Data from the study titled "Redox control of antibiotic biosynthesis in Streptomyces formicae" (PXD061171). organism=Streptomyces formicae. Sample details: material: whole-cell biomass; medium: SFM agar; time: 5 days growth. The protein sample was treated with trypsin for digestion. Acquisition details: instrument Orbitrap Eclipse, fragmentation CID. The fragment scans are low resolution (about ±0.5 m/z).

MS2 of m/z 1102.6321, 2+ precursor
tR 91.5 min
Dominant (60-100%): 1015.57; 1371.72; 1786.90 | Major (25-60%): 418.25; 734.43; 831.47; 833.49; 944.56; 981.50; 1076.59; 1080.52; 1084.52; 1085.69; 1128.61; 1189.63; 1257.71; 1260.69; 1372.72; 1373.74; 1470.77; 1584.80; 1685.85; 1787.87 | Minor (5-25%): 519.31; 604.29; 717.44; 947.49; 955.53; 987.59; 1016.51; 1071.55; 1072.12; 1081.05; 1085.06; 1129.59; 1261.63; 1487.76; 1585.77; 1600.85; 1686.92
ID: [+304.2071]-LTTNVNELALNLTTQVR [0.99]
Elemental formula: C89[13C]7H167N25[15N]2O31 | Matched intensity: 84% | Cleavages seen: 12 of 16 | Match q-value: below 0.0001
Marked peaks:
mz,ion
1786.90,y16
1371.72,y12
1015.57,y9
1076.59,b7
1260.69,b9
1128.61,y10
1787.87,y16 iso1
1189.63,b8
944.56,y8
833.49,b5
831.47,y7
1470.77,y13
1685.85,y15
1373.74,b10
1584.80,y14
734.43,b4
418.25,b1
1372.72,y12 iso1
1257.71,y11
1487.76,b11
1686.92,y15 iso1
947.49,b6
1600.85,b12
1016.51,y9 iso1
717.44,y6 or b4-NH3
519.31,b2
1585.77,y14 iso1
604.29,y5
1261.63,b9 iso1
1129.59,y10 iso1